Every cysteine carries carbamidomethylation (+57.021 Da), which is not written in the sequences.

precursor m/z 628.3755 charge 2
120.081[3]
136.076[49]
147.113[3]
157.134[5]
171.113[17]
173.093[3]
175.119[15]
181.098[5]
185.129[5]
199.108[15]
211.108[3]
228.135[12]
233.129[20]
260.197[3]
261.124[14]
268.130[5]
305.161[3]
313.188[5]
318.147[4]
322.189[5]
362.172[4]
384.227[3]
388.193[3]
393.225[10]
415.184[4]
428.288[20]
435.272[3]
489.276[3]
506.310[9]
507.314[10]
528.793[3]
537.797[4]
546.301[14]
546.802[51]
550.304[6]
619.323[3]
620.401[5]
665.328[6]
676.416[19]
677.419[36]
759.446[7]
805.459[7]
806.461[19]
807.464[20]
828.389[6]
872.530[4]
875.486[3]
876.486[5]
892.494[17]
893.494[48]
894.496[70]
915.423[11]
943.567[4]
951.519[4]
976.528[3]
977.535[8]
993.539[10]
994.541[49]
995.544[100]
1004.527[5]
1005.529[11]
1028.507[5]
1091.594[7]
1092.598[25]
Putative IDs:
  LAQALMSIPAIK, 0.90
Modified residues: none | Calculated mass: 1254.7370 Da | Precursor error: -0.4 ppm | Bonds covered: 7 of 11 | Order taken from the database: L1-A2, M6-I8, P9-A10
Assignments: 147.113: y1, 157.134: a2, 185.129: b2, 260.197: y2, 313.188: b3, 384.227: b4, 428.288: y4, 759.446: y7, 872.530: y8, 943.567: y9
Probable second peptide in the scan: YPTSEGLLAFR [z=2] - 175.119: y1, 261.124: b2, 322.189: y2, 362.172: b3, 393.225: y3, 506.310: y4, 676.416: y6, 805.459: y7, 892.494: y8, 993.539: y9

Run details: organism=Moorella thermoacetica ATCC 39073. Experimental condition: strain: ATCC 39073. Proteins were subjected to digestion with trypsin. Precursors were fragmented using HCD; instrument: Orbitrap Fusion Lumos.